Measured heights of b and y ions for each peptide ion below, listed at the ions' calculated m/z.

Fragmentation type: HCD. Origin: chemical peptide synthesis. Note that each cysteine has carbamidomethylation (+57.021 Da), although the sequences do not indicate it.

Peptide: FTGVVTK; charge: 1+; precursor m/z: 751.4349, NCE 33
147.113 290 y1
248.160 749 y2
249.123 430 b2
306.145 490 b3
347.229 889 y3
405.213 999 b4
446.297 90 y4
503.319 290 y5
504.282 210 b5
604.366 150 y6
605.329 60 b6

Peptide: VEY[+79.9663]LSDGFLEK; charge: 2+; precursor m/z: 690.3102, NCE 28
147.113 140 y1
229.118 539 b2
276.155 110 y2
389.239 160 y3
472.148 629 b3
536.308 40 y4
585.232 100 b4
593.329 280 y5
640.776 160 y10 2+
708.356 180 y6
787.291 20 b6
795.388 659 y7
908.472 480 y8
991.381 50 b8
1151.502 999 y9
1280.545 160 y10

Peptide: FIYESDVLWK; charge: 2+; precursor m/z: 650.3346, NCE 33
147.113 130 y1
261.160 529 b2
333.192 669 y2
424.223 50 b3
446.276 460 y3
520.258 10 y8 2+
545.345 160 y4
553.266 20 b4
660.372 60 y5
747.404 390 y6
755.325 30 b6
876.446 280 y7
1039.510 999 y8
1152.594 60 y9

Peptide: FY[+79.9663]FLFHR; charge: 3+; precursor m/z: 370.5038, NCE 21
156.593 150 y2 2+
175.119 170 y1
230.127 130 y3 2+
286.669 60 y4 2+
312.178 609 y2
360.203 270 y5 2+
391.105 310 b2
459.246 500 y3
481.718 999 y6 2+
538.174 500 b3
572.330 140 y4
651.258 220 b4

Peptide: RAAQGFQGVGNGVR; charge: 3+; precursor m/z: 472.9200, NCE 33
175.119 150 y1
214.124 80 b4 2+
242.635 50 b5 2+
274.187 10 y2
299.183 60 b3
316.169 40 b6 2+
331.209 70 y3
380.198 20 b7 2+
408.709 110 b8 2+
427.241 190 b4
445.252 110 y4
484.263 999 b5
486.754 30 b10 2+
502.273 839 y5
572.286 10 b12 2+
601.342 140 y6
631.331 430 b6
658.363 849 y7
759.390 80 b7
786.422 210 y8
816.411 240 b8
972.501 20 b10

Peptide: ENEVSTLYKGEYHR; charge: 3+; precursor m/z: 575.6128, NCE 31
175.119 90 y1
244.093 80 b2
312.178 30 y2
373.135 40 b3
395.204 90 y6 2+
475.241 80 y3
476.735 140 y7 2+
533.277 130 y8 2+
583.801 200 y9 2+
604.284 30 y4
627.317 999 y10 2+
661.305 420 y5
676.852 300 y11 2+
741.373 180 y12 2+
789.400 220 y6
798.394 40 y13 2+
952.464 190 y7
1065.548 50 y8
1166.595 10 y9
1253.627 20 y10

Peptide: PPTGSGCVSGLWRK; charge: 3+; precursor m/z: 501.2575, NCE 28
301.692 40 y4 2+
303.214 40 y2
330.203 120 y5 2+
373.719 360 y6 2+
423.253 80 y7 2+
440.214 40 b5
489.293 320 y3
497.235 80 b6
602.377 120 y4
603.806 160 y11 2+
654.330 400 y12 2+
657.266 679 b7
659.399 559 y5
678.330 80 b13 2+
702.856 999 y13 2+
746.431 839 y6
756.334 200 b8
845.499 80 y7
900.388 80 b10

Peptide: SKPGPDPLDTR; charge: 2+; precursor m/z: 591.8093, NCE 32
175.119 20 y1
216.134 150 b2
276.167 639 y2
301.169 20 y5 2+
391.194 10 y3
407.209 150 y7 2+
435.719 60 y8 2+
484.246 999 y9 2+
548.293 40 y10 2+
582.288 40 b6
601.330 599 y5
716.357 30 y6
813.410 100 y7
870.432 190 y8
907.452 110 b9
967.484 460 y9

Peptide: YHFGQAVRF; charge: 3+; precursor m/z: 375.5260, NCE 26
166.086 140 y1
211.132 50 y3 2+
246.650 50 y4 2+
253.113 30 b4 2+
301.130 490 b2
317.143 60 b5 2+
322.187 609 y2
421.256 999 y3
448.198 220 b3
481.254 20 y8 2+
492.293 979 y4
505.219 210 b4
620.352 10 y5
633.278 180 b5
677.373 10 y6
704.315 60 b6

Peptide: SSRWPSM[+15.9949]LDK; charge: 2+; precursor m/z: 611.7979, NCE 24
147.113 709 y1
262.140 589 y2
331.172 260 b3
375.224 250 y3
424.690 180 b7 2+
481.232 70 b8 2+
517.252 330 b4
522.259 50 y4
524.766 90 y8 2+
538.745 240 b9 2+
614.305 110 b5
701.337 90 b6
706.344 260 y6
848.372 340 b7
892.423 240 y7
961.456 420 b8
1076.483 999 b9